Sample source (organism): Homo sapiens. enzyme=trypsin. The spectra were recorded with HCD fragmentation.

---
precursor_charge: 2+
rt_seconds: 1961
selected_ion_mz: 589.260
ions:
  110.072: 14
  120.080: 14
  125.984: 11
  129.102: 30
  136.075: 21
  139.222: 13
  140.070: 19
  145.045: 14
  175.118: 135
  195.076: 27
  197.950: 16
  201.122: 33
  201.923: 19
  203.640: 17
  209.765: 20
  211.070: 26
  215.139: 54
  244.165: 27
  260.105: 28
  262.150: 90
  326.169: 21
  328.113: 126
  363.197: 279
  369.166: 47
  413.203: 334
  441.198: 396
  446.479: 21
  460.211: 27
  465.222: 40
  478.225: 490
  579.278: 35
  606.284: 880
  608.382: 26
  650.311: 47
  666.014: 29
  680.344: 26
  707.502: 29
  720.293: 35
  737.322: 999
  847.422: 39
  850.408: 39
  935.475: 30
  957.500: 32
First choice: (pyro)-QTDLMQDTSR
How sure: 99%
Lower-ranked matches: none in contention
Modifications: cyclisation to pyroglutamate on the N-terminus
Chemical formula: C46H76N14O20S
Bonds covered: 7 of 9
Protein's organism: Homo sapiens
Neutral mass: 1176.505 Da
Residues the ladder does not order: Q1-D3
Peak identities:
y1 175.118
b2-H2O 195.076
int MQ 260.105
y2 262.150
b3 328.113
y3 363.197
y6^2 369.166
a4 413.203
b4 441.198
y4-H2O 460.211
y4 478.225
y5 606.284
y6-NH3 720.293
y6 737.322
y7 850.408